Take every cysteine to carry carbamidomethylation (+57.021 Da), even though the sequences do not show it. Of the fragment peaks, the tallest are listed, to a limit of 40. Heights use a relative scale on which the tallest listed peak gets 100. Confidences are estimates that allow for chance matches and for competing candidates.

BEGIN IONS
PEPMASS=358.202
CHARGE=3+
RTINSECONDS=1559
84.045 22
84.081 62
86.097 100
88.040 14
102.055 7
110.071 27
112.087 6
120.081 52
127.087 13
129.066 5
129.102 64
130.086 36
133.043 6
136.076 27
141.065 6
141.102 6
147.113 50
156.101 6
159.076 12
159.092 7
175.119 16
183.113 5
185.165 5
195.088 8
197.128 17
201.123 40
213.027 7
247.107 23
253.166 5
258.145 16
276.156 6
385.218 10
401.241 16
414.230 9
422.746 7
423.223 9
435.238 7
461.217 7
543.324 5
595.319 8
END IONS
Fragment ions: 86.097 [imm. L/I], 129.102 [y(1)-H2O], 84.081 [imm. K-NH3], 147.113 [y(1)], 201.123 [a(2)], 130.086 [y(1)-NH3], 88.040 [a(1)], 385.218 [b(3)], 414.230 [y(6)-NH3 2+], 461.217 [y(3)-NH3], 422.746 [y(6) 2+], 133.043 [imm. C(cam)], 112.087 [imm. R-NH3]
Putative peptide: DIRPICK[+43.0058]K
Probability: 35%
Competing matches: none of these (65%)
Precursor neutral mass: 1071.584 Da

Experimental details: Organism: Dreissena polymorpha. Protease: trypsin. MS/MS acquired on Q Exactive.